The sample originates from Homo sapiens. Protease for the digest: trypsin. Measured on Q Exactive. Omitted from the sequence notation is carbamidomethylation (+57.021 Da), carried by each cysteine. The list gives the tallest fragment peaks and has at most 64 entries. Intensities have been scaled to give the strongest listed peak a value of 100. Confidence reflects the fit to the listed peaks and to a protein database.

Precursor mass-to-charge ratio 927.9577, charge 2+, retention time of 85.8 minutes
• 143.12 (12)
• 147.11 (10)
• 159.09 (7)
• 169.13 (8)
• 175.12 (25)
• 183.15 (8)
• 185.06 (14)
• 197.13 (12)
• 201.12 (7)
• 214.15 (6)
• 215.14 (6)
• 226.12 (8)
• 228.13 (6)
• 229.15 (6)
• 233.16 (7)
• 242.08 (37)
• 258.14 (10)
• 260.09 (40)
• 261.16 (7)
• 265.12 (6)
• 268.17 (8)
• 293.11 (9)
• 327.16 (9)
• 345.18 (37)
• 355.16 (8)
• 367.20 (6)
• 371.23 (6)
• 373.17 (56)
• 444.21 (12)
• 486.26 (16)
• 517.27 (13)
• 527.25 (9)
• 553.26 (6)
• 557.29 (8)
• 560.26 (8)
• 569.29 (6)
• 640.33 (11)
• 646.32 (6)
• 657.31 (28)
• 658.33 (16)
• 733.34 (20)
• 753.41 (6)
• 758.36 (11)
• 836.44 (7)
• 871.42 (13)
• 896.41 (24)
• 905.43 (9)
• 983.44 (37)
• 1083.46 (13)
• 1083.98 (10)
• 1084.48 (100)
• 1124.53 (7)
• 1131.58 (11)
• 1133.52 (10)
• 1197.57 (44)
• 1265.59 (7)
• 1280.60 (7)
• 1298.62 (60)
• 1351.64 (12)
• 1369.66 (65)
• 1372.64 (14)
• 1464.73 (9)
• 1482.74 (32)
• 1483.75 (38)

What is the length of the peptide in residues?
Residue count: 17.

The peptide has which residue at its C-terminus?
Arginine (R).

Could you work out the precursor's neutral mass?
From (m/z − 1.00728) × 2 we get 1853.901 Da.

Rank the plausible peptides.
- DSGIIATLTSYSENVER, almost certain, 99%

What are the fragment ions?
mz,ion
175.12,y1
185.06,b2-H2O
197.13,int. TL-H2O
215.14,int. TL
242.08,b3-H2O
258.14,int. SGI
260.09,b3
345.18,a4
355.16,b4-H2O
371.23,int. SGII
373.17,b4
486.26,b5
517.27,y4
557.29,b6
640.33,b7-H2O
646.32,y5
733.34,y6
753.41,b8-H2O
896.41,y7
983.44,y8
1084.48,y9
1197.57,y10
1280.60,y11-H2O
1298.62,y11
1351.64,y12-H2O
1369.66,y12
1464.73,y13-H2O
1482.74,y13
1483.75,y13 13C

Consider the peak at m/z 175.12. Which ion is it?
The signal at m/z 175.12 corresponds to y1, namely the last residue (R), charge 1+.

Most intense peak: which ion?
That's y9 at m/z 1084.48, in other words the last 9 residues (TSYSENVER), charge 1+.